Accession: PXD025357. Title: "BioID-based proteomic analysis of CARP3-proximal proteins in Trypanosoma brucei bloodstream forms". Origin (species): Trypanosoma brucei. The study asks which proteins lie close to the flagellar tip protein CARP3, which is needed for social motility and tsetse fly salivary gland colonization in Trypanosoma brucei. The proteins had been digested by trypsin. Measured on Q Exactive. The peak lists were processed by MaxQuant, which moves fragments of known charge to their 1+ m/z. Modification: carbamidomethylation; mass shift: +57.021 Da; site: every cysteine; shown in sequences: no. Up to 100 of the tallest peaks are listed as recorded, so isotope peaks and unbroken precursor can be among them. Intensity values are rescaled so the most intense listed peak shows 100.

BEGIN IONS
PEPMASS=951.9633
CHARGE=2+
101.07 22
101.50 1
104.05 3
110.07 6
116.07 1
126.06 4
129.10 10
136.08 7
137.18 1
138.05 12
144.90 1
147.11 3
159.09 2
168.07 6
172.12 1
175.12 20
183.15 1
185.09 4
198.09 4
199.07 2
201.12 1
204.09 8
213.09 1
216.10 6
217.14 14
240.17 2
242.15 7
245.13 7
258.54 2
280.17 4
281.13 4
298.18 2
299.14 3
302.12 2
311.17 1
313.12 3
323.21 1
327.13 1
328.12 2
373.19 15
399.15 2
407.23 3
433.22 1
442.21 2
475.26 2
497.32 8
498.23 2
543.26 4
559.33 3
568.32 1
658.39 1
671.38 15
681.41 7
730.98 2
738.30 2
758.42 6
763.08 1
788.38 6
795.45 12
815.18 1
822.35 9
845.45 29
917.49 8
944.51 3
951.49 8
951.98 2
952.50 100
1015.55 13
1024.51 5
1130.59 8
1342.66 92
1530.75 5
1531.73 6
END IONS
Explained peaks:
y1 +R	175.12
y4 +SNV	475.26
y6 +PV	671.38
y7 +S	758.42
y8 +S	845.45
y9 +V	944.51
y10 +A	1015.55
y11 +D	1130.59
y13 +PD	1342.66
y15 +ST	1530.75
b2 +ML	245.13
b3 +Q	373.19
b4-H2O	442.21
b5-H2O	543.26
a2	217.14
internal SP	185.09
internal QS-H2O	198.09
internal QS	216.10
internal LQ	242.15
internal PDD	328.12
internal PDDA	399.15
imm(Q)	101.07
imm(M)	104.05
Best hit: MLQSTPDDAVSSPVSNVR, probability 99%
Molecular formula: C78H131N23O30S | Calculated mass: 1901.9153 Da | Precursor error: -1.7 ppm | Cleavages seen: 11 of 17 | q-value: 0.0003 | Protein: Calcium channel protein, putative (Tb10.70.4750, Q38BV7) | Protein positions: 2620-2637 | Taxon: Trypanosoma brucei